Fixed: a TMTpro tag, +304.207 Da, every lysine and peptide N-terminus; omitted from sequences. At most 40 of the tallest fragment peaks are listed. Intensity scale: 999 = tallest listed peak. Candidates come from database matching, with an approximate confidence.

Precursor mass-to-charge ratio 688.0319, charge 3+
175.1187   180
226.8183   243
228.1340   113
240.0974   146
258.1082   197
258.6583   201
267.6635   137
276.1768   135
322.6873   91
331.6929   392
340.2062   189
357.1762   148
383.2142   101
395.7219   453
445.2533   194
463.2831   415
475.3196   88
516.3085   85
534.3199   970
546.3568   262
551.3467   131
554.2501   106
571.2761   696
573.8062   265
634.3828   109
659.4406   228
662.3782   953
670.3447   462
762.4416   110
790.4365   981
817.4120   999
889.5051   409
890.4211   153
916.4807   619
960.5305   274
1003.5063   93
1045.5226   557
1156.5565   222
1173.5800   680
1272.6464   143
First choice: GTAQQVQEVFVGMAHR
Match probability: 99%
Intensity explained: 73% | Bond coverage: 12 of 15 | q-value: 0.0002 | Protein: oxoglutarate dehydrogenase (succinyl-transferring) (sucA, Q6MJP2) | Position in protein: 206-221 | Taxon: Bdellovibrio bacteriovorus | Observed mass: 2061.074 Da
Matched peaks:
| m/z | ion |
|---|---|
| 175.1187 | y1 |
| 383.2142 | y3 |
| 571.2761 | y5 |
| 670.3447 | y6 |
| 817.4120 | y7 |
| 916.4807 | y8 |
| 1045.5226 | y9 |
| 1173.5800 | y10 |
| 1272.6464 | y11 |
| 463.2831 | b2 |
| 534.3199 | b3 |
| 662.3782 | b4 |
| 790.4365 | b5 |
| 889.5051 | b6 |
| 554.2501 | y5-NH3 |
| 1156.5565 | y10-NH3 |
| 516.3085 | b3-H2O |
| 634.3828 | a4 |
| 762.4416 | a5 |
| 228.1340 | QV internal |
| 240.0974 | QE-H2O internal |
| 258.1082 | QE internal |
| 357.1762 | VQE internal |

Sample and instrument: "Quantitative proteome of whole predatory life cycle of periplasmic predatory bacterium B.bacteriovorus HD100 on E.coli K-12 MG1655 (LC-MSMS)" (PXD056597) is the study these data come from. Sample source (organism): Bdellovibrio bacteriovorus HD100. Recorded for this sample: strain: HD100 and K-12 MG1655; material: cell pellet; genotype: wild type; medium: Ca/HEPES buffer. The protein sample was treated with trypsin for digestion. Source instrument: Orbitrap Fusion Lumos.